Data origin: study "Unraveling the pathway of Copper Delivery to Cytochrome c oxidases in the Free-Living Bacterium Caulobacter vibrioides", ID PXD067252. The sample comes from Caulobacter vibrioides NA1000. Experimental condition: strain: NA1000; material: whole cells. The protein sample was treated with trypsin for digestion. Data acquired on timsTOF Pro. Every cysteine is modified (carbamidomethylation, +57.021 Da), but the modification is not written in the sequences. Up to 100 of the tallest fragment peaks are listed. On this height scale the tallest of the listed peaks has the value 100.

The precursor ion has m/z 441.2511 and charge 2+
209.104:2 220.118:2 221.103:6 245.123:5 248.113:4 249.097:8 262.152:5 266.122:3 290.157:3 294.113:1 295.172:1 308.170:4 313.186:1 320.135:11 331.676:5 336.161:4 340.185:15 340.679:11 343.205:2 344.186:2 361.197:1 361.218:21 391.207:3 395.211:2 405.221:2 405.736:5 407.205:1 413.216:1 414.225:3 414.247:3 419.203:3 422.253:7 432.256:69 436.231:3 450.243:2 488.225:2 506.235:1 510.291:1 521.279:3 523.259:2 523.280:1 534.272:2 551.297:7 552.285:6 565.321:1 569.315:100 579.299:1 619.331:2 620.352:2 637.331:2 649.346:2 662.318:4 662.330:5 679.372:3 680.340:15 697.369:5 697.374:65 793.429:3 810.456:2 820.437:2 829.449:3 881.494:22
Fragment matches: 262.152 (y2), 361.218 (y3), 432.256 (y4), 569.315 (y5), 697.374 (y6), 810.456 (y7), 405.736 (y7 2+), 313.186 (b3), 450.243 (b4), 521.279 (b5), 620.352 (b6), 245.123 (y2-NH3), 343.205 (y3-H2O), 414.247 (y4-H2O), 552.285 (y5-NH3), 680.340 (y6-NH3), 340.185 (y6-H2O 2+), 340.679 (y6-NH3 2+), 793.429 (y7-NH3), 295.172 (b3-H2O), 422.253 (a4), 881.494 (precursor), 209.104 (HA internal), 266.122 (QH internal), 308.170 (HAV internal), 436.231 (QHAV internal)
Sequence: AIQHAVSR (confidence 0.99)
Molecular formula: C37H64N14O11
Calculated mass: 880.4879 Da
Precursor error: -0.3 ppm
Share of listed intensity explained: 78%
Cleavages seen: 6 of 7
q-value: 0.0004
From protein: acetyl-CoA C-acyltransferase (CCNA_03575, A0A0H3CFB3)
Residues: 34-41
Residues the ladder does not order: S7-R8